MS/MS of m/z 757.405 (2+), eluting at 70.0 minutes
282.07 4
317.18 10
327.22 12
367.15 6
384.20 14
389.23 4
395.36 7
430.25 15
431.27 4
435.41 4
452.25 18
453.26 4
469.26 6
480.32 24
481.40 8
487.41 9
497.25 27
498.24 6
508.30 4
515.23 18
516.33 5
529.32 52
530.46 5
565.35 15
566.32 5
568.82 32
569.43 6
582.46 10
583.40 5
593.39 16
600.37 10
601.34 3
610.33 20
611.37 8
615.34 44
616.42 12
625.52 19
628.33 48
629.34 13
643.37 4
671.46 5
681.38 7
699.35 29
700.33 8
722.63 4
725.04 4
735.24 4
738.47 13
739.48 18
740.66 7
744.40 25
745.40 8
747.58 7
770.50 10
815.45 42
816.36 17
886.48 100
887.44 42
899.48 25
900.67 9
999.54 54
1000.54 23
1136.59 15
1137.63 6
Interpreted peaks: 389.23 [y3], 615.34 [y5], 744.40 [y6], 815.45 [y7], 886.48 [y8], 999.54 [y9], 1136.59 [y10], 568.82 [y10++], 625.52 [y11++], 515.23 [b4], 628.33 [b5], 699.35 [b6], 770.50 [b7], 899.48 [b8], 497.25 [b4-H2O], 610.33 [b5-H2O], 681.38 [b6-H2O], 600.37 [a5], 671.46 [a6], 516.33 [b4 13C], 611.37 [b5-H2O 13C], 616.42 [y5 13C], 629.34 [b5 13C], 700.33 [b6 13C], 745.40 [y6 13C], 816.36 [y7 13C], 887.44 [y8 13C], 900.67 [b8 13C], 1000.54 [y9 13C], 1137.63 [y10 13C]
Possible sequences:
1. TYLHLAAEPELTR - near certain
Calculated mass: 1512.7936 Da | Matched intensity: 67% | Bond coverage: 8 of 12 | Protein match: Alanine dehydrogenase (HNR31_001177, A0A7V9Z5G0) | Residues: 93-105 | Species: Thermaerobacillus caldiproteolyticus | Precursor neutral mass: 1512.795 Da | Termini: one end was not made by the enzyme | Stretches of unproven order: T1-Y2, P9-E10, L11-R13

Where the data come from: In terms of species, the sample is from Thermaerobacillus caldiproteolyticus. The peptides come from proteins digested with trypsin. Spectra were recorded on LTQ Orbitrap Elite using CID fragmentation. Fragment tolerance: 0.5 m/z.